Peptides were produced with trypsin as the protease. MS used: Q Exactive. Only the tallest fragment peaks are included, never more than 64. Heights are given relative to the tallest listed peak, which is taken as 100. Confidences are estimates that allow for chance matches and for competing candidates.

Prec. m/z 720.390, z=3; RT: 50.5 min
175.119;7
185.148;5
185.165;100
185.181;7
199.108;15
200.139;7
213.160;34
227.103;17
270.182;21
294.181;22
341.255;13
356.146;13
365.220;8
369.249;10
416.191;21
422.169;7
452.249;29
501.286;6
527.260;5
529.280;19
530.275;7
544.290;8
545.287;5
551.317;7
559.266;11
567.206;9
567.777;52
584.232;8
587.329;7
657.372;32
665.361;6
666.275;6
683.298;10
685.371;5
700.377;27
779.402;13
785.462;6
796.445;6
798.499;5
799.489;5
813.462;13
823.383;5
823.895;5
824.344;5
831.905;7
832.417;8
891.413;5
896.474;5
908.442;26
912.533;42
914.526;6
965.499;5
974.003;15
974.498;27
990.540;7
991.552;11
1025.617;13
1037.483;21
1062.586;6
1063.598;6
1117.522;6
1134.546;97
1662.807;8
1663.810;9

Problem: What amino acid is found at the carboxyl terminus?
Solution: Lysine (K).

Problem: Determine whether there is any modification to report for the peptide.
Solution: No, nothing to report.

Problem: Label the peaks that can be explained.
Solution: a2 at 185.165 | internal PE-CO at 199.108 | b2 at 213.160 | internal PE at 227.103 | b3 at 270.182 | y2 at 294.181 | a4 at 341.255 | internal PEE at 356.146 | y3 at 365.220 | b4 at 369.249 | internal PGFN at 416.191 | y4 at 452.249 | internal PGFNL at 529.280 | y5 at 551.317 | y10-NH3²⁺ at 559.266 | y10²⁺ at 567.777 | internal PEENN at 584.232 | y6 at 665.361 | internal PEENNV at 683.298 | y7 at 779.402 | b8 at 798.499 | y15-NH3²⁺ at 823.383 | y15²⁺ at 831.905 | y8-NH3 at 891.413 | y8 at 908.442 | b9 at 912.533 | y18-NH3²⁺ at 965.499 | y18²⁺ at 974.003 | y18²⁺ isotope at 974.498 | b10 at 1025.617 | y9 at 1037.483 | y10-NH3 at 1117.522 | y10 at 1134.546 | y15 at 1662.807 | y15 isotope at 1663.810

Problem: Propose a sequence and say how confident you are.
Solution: VIGVKPGFNLPEENNVSAFK
How sure: 0.99
Other candidates: n/a

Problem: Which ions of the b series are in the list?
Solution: b2, b3, b4, b8, b9 and b10.

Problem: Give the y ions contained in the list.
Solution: y2, y3, y4, y5, y6, y7, y8, y9, y10, y15 and y18.

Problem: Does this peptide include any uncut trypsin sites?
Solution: There are none.

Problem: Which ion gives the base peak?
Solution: The peak at m/z 185.165 belongs to a2, i.e. the first 2 residues (VI), charge 1+, minus CO.